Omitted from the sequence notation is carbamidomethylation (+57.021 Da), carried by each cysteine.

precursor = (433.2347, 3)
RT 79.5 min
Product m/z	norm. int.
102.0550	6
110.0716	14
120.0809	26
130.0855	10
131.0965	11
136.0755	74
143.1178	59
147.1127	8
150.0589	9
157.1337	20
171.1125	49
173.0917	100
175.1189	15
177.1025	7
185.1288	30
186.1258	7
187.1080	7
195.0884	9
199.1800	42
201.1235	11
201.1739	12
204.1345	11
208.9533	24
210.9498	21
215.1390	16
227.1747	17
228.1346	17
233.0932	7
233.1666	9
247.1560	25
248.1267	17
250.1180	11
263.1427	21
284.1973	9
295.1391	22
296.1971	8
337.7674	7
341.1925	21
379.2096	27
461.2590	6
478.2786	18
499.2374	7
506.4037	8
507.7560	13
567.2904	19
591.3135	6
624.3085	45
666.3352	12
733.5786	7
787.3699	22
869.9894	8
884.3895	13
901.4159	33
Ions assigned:
ion	m/z
y1	147.1127
y2	204.1345
y3	341.1925
y5	567.2904
y6	624.3085
y7	787.3699
y8	901.4159
y9²⁺	507.7560
b2	171.1125
b3	284.1973
y1-NH3	130.0855
y2-NH3	187.1080
y8-NH3	884.3895
y9-NH3²⁺	499.2374
a2	143.1178
internal AL-CO	157.1337
internal AL	185.1288
internal HG	195.0884
internal LI-CO	199.1800
internal LI	227.1747
internal IN	228.1346
imm E	102.0550
imm H	110.0716
imm Y	136.0755
Top hit: VALINYGPEHGK [very high, 99%]
Modifications: none
Calculated mass: 1296.6826 Da
Precursor mass error: -0.3 ppm
Explained intensity: 54%
Bond coverage: 9 of 11
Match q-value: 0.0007
From protein: Large ribosomal subunit protein eL14 domain-containing protein (LOC112273672, A0A7I3ZE60)
Residues: 67-78
Species: Physcomitrium patens
Order taken from the database: V1-A2, P8-E9

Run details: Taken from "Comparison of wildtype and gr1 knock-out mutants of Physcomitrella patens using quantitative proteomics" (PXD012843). This sample is of Physcomitrium patens origin. Sample details: material: protonema; treatment: high light; time: 1 h; mixed genotypes: wild type background (plastid roGFP2 sensor line) and gr1 knockout. The peptides come from proteins digested with trypsin. Fragmentation was carried out by HCD, with Q Exactive as the instrument.